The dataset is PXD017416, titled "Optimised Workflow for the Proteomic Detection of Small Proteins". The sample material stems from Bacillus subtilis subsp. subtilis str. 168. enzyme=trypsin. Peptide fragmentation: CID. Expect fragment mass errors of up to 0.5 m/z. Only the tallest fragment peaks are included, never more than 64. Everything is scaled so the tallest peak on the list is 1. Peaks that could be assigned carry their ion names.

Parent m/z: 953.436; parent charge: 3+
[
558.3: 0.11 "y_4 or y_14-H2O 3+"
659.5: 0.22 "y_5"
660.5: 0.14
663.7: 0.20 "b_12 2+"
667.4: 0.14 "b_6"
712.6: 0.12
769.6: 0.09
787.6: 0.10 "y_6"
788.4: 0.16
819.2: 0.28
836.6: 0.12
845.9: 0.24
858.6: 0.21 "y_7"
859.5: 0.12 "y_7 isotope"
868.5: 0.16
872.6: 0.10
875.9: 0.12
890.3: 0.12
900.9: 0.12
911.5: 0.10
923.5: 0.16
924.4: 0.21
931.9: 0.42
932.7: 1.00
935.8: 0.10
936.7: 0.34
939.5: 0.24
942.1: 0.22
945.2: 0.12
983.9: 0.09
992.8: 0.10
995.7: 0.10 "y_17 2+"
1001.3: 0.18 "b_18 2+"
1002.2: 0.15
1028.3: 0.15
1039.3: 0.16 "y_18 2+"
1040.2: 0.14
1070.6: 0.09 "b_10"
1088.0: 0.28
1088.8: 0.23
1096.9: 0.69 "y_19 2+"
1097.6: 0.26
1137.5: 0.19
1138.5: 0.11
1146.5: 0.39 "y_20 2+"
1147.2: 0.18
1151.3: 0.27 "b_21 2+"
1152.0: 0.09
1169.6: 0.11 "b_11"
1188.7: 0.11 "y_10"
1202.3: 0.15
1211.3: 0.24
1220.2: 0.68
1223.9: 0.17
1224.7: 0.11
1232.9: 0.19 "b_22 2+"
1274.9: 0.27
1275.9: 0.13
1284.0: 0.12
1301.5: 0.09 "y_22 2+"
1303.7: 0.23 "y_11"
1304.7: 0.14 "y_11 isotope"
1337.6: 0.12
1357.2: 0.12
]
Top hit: GEAYFVDSNSVRVMDENSAQTYTFK - 99%
Modifications: none
Formula: C124H184N32O44S
Theoretical neutral mass: 2857.2865 Da
Explained intensity: 31%
Species: Bacillus subtilis
Measured neutral mass: 2857.286 Da